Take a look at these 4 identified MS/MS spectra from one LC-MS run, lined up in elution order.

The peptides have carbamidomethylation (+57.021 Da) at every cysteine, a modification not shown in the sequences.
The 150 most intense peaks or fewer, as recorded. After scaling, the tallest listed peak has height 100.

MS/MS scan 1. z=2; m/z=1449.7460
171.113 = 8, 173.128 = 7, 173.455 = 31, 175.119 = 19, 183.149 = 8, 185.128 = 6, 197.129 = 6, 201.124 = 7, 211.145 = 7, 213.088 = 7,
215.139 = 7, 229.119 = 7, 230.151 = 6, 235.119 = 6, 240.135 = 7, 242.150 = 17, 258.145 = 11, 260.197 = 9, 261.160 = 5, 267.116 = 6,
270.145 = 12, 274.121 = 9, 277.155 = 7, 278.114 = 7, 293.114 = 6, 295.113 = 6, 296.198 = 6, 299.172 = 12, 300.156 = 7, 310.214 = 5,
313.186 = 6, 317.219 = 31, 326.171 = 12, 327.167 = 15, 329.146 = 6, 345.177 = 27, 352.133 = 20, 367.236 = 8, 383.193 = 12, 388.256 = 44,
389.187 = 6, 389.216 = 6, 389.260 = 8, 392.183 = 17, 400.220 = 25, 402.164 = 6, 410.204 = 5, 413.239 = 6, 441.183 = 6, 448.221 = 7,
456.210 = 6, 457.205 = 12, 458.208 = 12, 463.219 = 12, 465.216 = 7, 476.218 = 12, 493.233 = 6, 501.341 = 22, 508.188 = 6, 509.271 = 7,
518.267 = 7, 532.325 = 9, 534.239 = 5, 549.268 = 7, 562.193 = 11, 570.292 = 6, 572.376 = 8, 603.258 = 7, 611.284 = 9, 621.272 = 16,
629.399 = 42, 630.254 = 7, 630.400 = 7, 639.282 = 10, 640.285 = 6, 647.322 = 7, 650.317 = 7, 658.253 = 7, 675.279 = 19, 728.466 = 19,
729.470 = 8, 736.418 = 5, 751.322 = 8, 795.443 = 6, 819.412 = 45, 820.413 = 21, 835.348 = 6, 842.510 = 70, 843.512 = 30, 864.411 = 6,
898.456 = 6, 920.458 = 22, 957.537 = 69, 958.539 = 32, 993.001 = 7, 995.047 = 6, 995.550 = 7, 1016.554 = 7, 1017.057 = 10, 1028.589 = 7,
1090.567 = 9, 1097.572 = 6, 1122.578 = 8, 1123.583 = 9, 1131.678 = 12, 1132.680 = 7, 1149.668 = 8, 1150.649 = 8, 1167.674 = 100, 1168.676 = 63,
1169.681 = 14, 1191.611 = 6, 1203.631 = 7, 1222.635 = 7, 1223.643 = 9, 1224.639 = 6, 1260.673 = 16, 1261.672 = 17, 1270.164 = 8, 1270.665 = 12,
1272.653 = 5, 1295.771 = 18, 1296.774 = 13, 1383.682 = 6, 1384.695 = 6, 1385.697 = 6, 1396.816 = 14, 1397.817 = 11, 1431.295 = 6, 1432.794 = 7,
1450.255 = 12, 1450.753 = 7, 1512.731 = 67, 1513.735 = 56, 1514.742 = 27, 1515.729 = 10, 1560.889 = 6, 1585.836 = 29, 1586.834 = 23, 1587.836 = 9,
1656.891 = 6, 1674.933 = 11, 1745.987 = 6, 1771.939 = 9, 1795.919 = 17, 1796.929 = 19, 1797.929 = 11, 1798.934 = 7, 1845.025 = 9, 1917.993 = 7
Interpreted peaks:
240.135  int. SIG-H2O
242.150  int. GAL
258.145  int. SIG
260.197  y2
270.145  b3-H2O
313.186  int. GALA
317.219  y3
326.171  int. PIN[Deamidated]
327.167  b4-H2O
329.146  int. N[Deamidated]NV
345.177  b4
352.133  int. GMY
388.256  y4
389.187  int. SIGM
389.260  y4 13C
392.183  int. YLD
448.221  a5
465.216  int. IGMY
476.218  b5
493.233  int. YLDT
501.341  y5
572.376  y6
611.284  a6
621.272  b6-H2O
629.399  y7
630.400  y7 13C
639.282  b6
640.285  b6 13C
728.466  y8
729.470  y8 13C
842.510  y9
843.512  y9 13C
957.537  y10
958.539  y10 13C
1016.554  y20++
1017.057  y20++ 13C
1150.649  y12-NH3
1167.674  y12
1168.676  y12 13C
1169.681  y12 13C2
1203.631  y23-NH3++
1295.771  y13
1296.774  y13 13C
1396.816  y14
1397.817  y14 13C
1656.891  y16-NH3
Possible sequences:
1) SSIGMYLDTSGINYTKPIN[Deamidated]NVGALAGLK | firm
Matched intensity: 45%
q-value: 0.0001
Protein: Autotransporter beta-domain protein (HMPREF0397_1283, D5RDJ8)
Protein's organism: Fusobacterium nucleatum
Measured neutral mass: 2897.477 Da
Residues the ladder does not order: S1-G4, L7-D8, T9-Y14, P17-I18, L27-K28

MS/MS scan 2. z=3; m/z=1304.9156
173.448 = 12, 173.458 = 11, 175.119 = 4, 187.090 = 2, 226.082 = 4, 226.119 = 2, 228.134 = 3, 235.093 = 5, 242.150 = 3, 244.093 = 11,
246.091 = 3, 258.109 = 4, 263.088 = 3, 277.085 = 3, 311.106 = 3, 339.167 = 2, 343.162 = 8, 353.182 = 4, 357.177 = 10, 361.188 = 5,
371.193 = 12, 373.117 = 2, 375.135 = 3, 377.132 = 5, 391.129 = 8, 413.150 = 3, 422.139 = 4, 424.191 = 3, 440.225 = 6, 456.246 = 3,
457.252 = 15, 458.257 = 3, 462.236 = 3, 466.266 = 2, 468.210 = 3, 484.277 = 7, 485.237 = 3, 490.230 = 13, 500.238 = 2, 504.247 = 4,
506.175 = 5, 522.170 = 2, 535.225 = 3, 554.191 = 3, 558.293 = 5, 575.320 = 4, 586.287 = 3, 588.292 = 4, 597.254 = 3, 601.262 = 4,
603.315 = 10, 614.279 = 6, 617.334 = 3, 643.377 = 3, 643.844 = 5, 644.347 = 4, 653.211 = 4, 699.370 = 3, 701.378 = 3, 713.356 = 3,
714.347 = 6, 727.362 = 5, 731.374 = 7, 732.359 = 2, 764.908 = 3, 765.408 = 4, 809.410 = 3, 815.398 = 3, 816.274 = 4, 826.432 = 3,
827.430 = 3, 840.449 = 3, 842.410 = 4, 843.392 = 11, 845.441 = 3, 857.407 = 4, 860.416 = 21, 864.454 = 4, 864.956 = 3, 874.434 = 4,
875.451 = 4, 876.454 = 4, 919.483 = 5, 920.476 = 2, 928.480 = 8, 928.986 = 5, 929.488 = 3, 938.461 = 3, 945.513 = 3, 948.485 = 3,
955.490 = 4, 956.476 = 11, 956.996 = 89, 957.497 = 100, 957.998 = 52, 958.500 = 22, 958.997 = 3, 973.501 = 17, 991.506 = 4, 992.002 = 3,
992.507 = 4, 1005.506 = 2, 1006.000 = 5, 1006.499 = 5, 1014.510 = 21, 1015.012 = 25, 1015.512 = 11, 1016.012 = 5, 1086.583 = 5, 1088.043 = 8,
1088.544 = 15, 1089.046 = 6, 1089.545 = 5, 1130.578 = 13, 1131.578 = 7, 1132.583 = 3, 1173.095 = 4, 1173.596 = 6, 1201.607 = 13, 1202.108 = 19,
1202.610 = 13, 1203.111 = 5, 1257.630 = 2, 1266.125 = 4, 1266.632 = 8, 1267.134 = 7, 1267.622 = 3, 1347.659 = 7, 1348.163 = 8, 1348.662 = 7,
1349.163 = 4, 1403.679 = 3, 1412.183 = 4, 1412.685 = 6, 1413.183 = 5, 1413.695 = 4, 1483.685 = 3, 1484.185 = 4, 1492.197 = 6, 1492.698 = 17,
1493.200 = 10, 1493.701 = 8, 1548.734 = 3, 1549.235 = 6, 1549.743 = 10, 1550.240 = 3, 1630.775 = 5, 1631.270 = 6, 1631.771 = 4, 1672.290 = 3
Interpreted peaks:
175.119  y1
226.082  int. NE-H2O
226.119  int. PQ
228.134  int. GGL
235.093  a2
242.150  int. QL
244.093  int. NE
246.091  int. MN
263.088  b2
277.085  int. EM[Oxidation]
311.106  int. M[Oxidation]Y
353.182  int. QLE-H2O
357.177  int. EGGL
371.193  int. QLE
373.117  int. NEM[Oxidation]-H2O
375.135  int. MNE
377.132  b3
391.129  int. NEM[Oxidation]
424.191  int. M[Oxidation]YL
440.225  y4-NH3
457.252  y4
458.257  y4 13C
506.175  b4
522.170  int. MNEM[Oxidation]
554.191  int. NEM[Oxidation]Y
588.292  y5
643.844  y11++
644.347  y11++ 13C
653.211  b5
701.378  y6
764.908  y13++
765.408  y13++ 13C
816.274  b6
864.454  y15++
864.956  y15++ 13C
919.483  y8
928.480  y17++
928.986  y17++ 13C
929.488  y17++ 13C2
948.485  y18-NH3++
956.996  y18++
957.497  y18++ 13C
957.998  y18++ 13C2
958.500  y18++ 13C3
1005.506  y19-H2O++
1006.000  y19-NH3++
1006.499  y19-NH3++ 13C
1014.510  y19++
1015.012  y19++ 13C
1015.512  y19++ 13C2
1016.012  y19++ 13C3
1088.043  y20++
1088.544  y20++ 13C
1089.046  y20++ 13C2
1089.545  y20++ 13C3
1130.578  y10
1131.578  y10 13C
1132.583  y10 13C2
1173.095  y22++
1173.596  y22++ 13C
1201.607  y23++
1202.108  y23++ 13C
1202.610  y23++ 13C2
1203.111  y23++ 13C3
1266.125  y24++
1266.632  y24++ 13C
1267.134  y24++ 13C2
1347.659  y25++
1348.163  y25++ 13C
1348.662  y25++ 13C2
1349.163  y25++ 13C3
1403.679  y26-NH3++
1412.183  y26++
1412.685  y26++ 13C
1413.183  y26++ 13C2
1413.695  y26++ 13C3
1483.685  y27-NH3++
1484.185  y27-NH3++ 13C
1492.197  y27++
1492.698  y27++ 13C
1493.200  y27++ 13C2
1493.701  y27++ 13C3
1548.734  y28++
1549.235  y28++ 13C
1549.743  y28++ 13C2
1550.240  y28++ 13C3
Possible sequences:
1) MMNEM[Oxidation]YLCEYEGGLFN[Deamidated]GGAAQLERPNAFLMPQGR at M+1 | good
Matched intensity: 71%
Protein: Beta-eliminating lyase (tnaA, D5RF17)
Protein's organism: Fusobacterium nucleatum
Measured neutral mass: 3911.725 Da (M+1 peak)
Residues the ladder does not order: G13-L14, G18-A19, A20-Q21, L22-E23, P25-N26, A27-F28, P31-G33

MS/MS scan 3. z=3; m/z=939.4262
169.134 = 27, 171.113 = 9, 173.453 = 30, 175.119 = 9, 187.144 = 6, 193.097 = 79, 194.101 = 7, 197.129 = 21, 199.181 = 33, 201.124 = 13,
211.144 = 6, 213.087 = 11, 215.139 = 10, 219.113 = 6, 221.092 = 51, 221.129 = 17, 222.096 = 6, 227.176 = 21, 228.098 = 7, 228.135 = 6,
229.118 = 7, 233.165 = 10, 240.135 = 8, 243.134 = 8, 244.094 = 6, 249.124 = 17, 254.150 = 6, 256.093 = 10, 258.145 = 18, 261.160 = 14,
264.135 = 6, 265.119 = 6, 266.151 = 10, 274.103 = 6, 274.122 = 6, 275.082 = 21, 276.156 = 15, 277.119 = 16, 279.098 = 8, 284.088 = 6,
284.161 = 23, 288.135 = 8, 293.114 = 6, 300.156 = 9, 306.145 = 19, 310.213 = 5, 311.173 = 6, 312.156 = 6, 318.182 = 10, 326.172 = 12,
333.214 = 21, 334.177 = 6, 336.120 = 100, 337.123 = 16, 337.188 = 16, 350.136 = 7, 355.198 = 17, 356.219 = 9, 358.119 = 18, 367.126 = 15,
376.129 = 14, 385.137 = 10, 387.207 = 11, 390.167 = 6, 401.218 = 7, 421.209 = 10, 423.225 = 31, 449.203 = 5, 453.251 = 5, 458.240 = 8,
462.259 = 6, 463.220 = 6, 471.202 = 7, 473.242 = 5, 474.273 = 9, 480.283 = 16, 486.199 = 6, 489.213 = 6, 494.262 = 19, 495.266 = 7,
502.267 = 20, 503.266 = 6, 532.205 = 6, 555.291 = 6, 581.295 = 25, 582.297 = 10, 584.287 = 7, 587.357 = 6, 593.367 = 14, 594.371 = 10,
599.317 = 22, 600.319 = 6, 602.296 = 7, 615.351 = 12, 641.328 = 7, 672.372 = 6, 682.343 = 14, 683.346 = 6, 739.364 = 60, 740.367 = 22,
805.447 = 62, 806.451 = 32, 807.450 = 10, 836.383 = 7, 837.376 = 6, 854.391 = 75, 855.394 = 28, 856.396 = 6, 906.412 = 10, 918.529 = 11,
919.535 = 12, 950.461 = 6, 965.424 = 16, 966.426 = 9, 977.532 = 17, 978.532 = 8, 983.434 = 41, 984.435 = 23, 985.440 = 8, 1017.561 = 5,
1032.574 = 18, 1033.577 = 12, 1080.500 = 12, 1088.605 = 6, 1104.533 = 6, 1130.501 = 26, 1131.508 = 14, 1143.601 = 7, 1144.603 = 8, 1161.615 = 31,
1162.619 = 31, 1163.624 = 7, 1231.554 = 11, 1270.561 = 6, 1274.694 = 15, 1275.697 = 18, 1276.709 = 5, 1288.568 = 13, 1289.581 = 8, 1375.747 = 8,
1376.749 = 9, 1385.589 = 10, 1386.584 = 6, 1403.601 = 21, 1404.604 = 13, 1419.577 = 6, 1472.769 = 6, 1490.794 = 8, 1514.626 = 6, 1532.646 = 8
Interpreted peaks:
193.097  a2
194.101  a2 13C
221.092  b2
222.096  b2 13C
256.093  int. DGT-H2O
258.145  y2-H2O
266.151  int. PVS-H2O
274.103  int. DGT
276.156  y2
284.161  int. PVS
288.135  int. SAF-H2O
306.145  int. SAF
310.213  int. LPV
318.182  int. FLG
326.172  int. DLP
334.177  int. LGY
336.120  b3
337.123  b3 13C
350.136  int. GYE
355.198  int. PVSA
421.209  a4
423.225  y3
449.203  b4
463.220  int. LGYE
494.262  y4
495.266  y4 13C
502.267  int. PVSAF
503.266  int. PVSAF 13C
581.295  y5
582.297  y5 13C
615.351  int. PVSAFL
682.343  y6
683.346  y6 13C
739.364  y7
740.367  y7 13C
836.383  y8-H2O
854.391  y8
855.394  y8 13C
856.396  y8 13C2
950.461  b9
965.424  y9-H2O
966.426  y9-H2O 13C
983.434  y9
984.435  y9 13C
985.440  y9 13C2
1130.501  y10
1131.508  y10 13C
1231.554  y11
1270.561  y12-H2O
1288.568  y12
1289.581  y12 13C
1385.589  y13-H2O
1386.584  y13-H2O 13C
1403.601  y13
1404.604  y13 13C
1514.626  y14-H2O
1532.646  y14
Possible sequences:
1) GYDLPVSAFLGYEDGTFEN[Deamidated]GTSAFEK at M+1 | good
Matched intensity: 49%
Measured neutral mass: 2815.257 Da (M+1 peak)
Residues the ladder does not order: G1-Y2, P5-F9, L10-Y12, E25-K26

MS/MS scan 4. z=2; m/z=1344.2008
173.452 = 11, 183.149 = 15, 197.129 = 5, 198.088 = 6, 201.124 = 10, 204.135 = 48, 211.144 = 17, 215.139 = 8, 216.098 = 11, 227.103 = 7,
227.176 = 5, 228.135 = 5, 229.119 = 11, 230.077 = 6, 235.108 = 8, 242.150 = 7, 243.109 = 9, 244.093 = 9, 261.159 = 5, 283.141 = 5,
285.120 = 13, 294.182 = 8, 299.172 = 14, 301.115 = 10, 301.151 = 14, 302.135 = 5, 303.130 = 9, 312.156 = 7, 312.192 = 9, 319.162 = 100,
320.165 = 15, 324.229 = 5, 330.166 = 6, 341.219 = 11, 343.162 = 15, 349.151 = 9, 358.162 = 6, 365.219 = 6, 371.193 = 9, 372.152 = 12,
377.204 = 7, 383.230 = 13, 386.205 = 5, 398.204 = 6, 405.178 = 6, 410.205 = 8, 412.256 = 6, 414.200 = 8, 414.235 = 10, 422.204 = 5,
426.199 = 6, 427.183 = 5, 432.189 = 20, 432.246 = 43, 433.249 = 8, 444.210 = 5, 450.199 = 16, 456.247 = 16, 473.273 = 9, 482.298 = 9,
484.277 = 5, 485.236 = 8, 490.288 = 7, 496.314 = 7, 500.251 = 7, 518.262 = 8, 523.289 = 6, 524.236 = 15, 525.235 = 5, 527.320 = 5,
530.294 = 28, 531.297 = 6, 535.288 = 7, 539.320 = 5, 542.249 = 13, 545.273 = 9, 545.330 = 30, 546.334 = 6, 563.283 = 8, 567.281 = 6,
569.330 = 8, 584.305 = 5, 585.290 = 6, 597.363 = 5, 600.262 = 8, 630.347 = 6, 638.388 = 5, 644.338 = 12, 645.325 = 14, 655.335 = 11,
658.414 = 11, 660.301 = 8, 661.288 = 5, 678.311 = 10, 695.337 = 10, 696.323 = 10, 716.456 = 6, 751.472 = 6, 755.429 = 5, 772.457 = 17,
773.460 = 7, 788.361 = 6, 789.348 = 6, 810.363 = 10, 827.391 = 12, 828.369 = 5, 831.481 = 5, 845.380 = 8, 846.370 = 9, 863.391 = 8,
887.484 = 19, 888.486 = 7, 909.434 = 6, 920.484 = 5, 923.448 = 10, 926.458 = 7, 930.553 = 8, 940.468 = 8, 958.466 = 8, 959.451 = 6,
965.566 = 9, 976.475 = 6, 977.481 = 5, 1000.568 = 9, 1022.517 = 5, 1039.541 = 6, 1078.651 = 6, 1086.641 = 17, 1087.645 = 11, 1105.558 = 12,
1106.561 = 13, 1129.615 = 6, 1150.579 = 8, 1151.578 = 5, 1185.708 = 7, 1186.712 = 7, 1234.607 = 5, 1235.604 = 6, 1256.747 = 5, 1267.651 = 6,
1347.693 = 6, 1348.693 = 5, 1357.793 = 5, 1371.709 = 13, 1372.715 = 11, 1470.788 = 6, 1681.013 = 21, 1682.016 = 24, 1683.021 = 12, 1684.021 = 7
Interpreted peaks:
204.135  y2
235.108  b2
285.120  int. SNT-H2O
299.172  int. QGI
301.115  int. DQG
301.151  y3-H2O
302.135  y3-NH3
303.130  int. SNT
312.156  int. TLD-H2O
319.162  y3
320.165  y3 13C
330.166  int. TLD
341.219  int. QLV
343.162  int. IDN
349.151  b3
358.162  int. EID
371.193  int. QEI
372.152  int. NQE
412.256  int. GIQL
414.200  int. LDQG
414.235  y4-H2O
422.204  a4
432.189  b4-H2O
432.246  y4
433.249  y4 13C
444.210  int. NTLD
450.199  b4
456.247  int. IDNL
485.236  int. NQEI
535.288  a5
545.273  b5-H2O
545.330  y5
546.334  y5 13C
563.283  b5
658.414  y6
660.301  b6-H2O
661.288  b6-NH3
678.311  b6
755.429  y7-NH3
772.457  y7
773.460  y7 13C
788.361  b7-H2O
789.348  b7-NH3
845.380  b8-H2O
846.370  b8-NH3
863.391  b8
887.484  y8
888.486  y8 13C
958.466  b9-H2O
959.451  b9-NH3
976.475  b9
977.481  b9 13C
1000.568  y9
1129.615  y10
1371.709  y12
1372.715  y12 13C
1470.788  y13
Possible sequences:
1) FSNTLDQGIQLVNQEIDNLLIN[Deamidated]GK | firm
Matched intensity: 48%
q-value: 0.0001
Protein: Alanine--tRNA ligase (alaS, D5RBP3)
Protein's organism: Fusobacterium nucleatum
Measured neutral mass: 2686.387 Da
Residues the ladder does not order: F1-S2, Q7-G8, Q10-L11, N13-Q14, G23-K24

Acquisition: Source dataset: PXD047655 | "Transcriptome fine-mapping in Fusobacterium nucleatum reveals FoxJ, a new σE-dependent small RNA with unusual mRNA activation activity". Source organism: Fusobacterium nucleatum subsp. nucleatum ATCC 23726. Sample details: strain: ATCC 23726; material: cells; genome: NZ_CP028109.1. For digestion, trypsin was used. Acquisition details: instrument Orbitrap Fusion, fragmentation HCD.